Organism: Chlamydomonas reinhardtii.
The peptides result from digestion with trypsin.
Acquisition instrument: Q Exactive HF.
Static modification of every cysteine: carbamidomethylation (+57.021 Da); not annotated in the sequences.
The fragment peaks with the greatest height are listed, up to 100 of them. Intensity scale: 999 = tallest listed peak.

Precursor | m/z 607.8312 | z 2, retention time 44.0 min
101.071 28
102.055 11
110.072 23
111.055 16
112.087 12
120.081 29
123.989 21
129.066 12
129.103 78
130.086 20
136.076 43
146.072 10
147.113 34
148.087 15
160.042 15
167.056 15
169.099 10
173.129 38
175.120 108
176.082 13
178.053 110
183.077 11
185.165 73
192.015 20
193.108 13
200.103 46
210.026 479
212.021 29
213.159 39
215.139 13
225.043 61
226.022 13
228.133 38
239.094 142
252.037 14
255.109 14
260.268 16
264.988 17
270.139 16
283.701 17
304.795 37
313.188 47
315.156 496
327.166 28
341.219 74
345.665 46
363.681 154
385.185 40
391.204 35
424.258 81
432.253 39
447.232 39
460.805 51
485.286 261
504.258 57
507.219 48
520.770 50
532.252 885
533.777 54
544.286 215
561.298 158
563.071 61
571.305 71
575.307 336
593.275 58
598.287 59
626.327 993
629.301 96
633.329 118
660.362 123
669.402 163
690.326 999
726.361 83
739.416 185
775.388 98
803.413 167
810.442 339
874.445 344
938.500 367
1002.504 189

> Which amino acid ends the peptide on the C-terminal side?
That is arginine (R).

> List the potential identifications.
- LVQALPM[+15.9949]SPSR, 99%

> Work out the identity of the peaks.
Q immonium = 101.071; R-NH3 immonium = 112.087; y1 = 175.120; a2 = 185.165; b2 = 213.159; QAL internal = 313.188; b3 = 341.219; y6^2+ = 345.665; y5 = 593.275; y6-CH4SO = 626.327; y6 = 690.326; y7-CH4SO = 739.416; y7 = 803.413; y8 = 874.445; y9 = 1002.504

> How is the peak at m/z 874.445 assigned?
m/z 874.445, ion y8, the last 8 residues (ALPMSPSR), charge 1+.

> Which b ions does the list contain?
b2 and b3.

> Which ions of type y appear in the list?
y1, y5, y6, y7, y8 and y9.